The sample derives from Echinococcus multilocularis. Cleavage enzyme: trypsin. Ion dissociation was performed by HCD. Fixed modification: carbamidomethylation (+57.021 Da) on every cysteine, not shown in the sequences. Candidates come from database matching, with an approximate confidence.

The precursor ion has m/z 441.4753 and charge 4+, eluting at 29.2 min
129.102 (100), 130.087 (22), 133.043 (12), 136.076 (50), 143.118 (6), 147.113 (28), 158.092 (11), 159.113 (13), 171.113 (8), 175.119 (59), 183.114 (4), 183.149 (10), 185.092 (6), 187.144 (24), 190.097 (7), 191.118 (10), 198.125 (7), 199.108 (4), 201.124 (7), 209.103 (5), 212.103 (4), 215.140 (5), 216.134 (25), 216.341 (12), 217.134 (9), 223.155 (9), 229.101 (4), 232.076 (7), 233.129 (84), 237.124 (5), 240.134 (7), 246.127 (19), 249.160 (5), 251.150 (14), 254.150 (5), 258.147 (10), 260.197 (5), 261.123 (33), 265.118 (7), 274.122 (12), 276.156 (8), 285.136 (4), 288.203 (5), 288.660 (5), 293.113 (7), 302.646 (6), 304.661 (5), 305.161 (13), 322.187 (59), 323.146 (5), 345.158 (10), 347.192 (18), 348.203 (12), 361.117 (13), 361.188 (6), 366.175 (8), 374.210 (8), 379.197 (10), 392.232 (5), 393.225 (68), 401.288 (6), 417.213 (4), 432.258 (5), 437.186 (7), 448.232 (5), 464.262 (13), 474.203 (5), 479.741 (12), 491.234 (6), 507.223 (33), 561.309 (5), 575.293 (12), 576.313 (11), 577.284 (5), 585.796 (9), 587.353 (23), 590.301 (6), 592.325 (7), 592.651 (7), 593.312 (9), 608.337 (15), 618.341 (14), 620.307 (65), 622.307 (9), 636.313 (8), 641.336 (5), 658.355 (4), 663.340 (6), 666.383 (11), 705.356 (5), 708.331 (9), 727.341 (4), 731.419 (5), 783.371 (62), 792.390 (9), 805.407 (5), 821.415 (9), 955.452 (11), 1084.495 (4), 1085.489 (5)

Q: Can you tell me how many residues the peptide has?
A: The peptide is 15 residues long.

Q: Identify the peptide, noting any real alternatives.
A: SKYESPLHLDEAAFR
Est. probability: 0.99

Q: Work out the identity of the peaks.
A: imm Y 136.076, y1-NH3 158.092, y1 175.119, b2-H2O 198.125, b2-NH3 199.108, b2 216.134, y2-NH3 305.161, y2 322.187, int(PLH) 348.203, b3-H2O 361.188, int(HLD) 366.175, b3 379.197, y3 393.225, y4 464.262, y8++ 479.741, y5-H2O 575.293, int(PLHLD) 576.313, b10-NH3++ 577.284, b10++ 585.796, int(PLHLDE) 705.356, y6 708.331, b7 805.407, y7 821.415

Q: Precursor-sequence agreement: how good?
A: The deviation from the calculated m/z of 441.4744 is +2.0 ppm.

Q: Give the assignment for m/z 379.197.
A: m/z 379.197 is labelled b3, which refers to the first 3 residues (SKY), charge 1+.

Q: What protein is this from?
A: Transaldolase (EmuJ_000092800, A0A087VYA8), residues 275 to 289.

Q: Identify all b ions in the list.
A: b2, b3, b7 and b10.